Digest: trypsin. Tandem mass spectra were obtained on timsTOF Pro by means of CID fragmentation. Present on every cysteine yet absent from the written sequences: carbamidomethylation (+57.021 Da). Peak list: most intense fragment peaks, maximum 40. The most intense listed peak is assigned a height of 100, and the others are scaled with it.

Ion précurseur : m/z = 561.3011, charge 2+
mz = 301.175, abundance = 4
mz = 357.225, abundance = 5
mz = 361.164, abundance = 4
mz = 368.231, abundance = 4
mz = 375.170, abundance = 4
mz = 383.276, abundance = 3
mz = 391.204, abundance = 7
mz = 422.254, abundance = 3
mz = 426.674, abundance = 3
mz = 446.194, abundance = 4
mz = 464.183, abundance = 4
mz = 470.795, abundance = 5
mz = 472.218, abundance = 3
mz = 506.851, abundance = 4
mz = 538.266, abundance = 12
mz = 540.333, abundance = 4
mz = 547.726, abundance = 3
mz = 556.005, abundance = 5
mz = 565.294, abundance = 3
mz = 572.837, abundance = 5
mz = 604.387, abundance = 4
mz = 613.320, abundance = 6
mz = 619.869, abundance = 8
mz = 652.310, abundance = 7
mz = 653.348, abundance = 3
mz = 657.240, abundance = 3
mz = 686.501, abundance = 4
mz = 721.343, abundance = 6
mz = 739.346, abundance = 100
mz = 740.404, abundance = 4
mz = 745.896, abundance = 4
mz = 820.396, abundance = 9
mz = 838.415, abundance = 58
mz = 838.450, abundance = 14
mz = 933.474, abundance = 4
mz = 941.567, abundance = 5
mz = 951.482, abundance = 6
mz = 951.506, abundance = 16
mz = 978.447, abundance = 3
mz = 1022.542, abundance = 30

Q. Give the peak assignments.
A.
* 739.35 = y6+
* 838.42 = y7+
* 1022.54 = y9+
* 951.51 = y8+
* 538.27 = y4+
* 820.40 = y7-H2O+
* 391.20 = y3+
* 652.31 = y5+
* 721.34 = y6-H2O+
* 361.16 = y6-H2O++
* 464.18 = int. SNFD
* 933.47 = y8-H2O+
* 383.28 = b4+

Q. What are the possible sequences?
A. VAIVSNFDTR, near certain, 99%

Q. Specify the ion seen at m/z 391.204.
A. The signal at m/z 391.204 is annotated y3+: the last 3 residues (DTR), charge 1+.

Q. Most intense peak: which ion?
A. m/z 739.346 corresponds to y6+, i.e. the last 6 residues (SNFDTR), charge 1+.

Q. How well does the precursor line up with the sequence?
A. Using the theoretical m/z of 561.3011, one obtains an error of 0.0 ppm.

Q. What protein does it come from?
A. Haloacid dehalogenase-like hydrolase (HAD) superfamily protein (At2g41250, Q9ZVB6), residues 192 to 201; number of other genes with the same peptide: 1.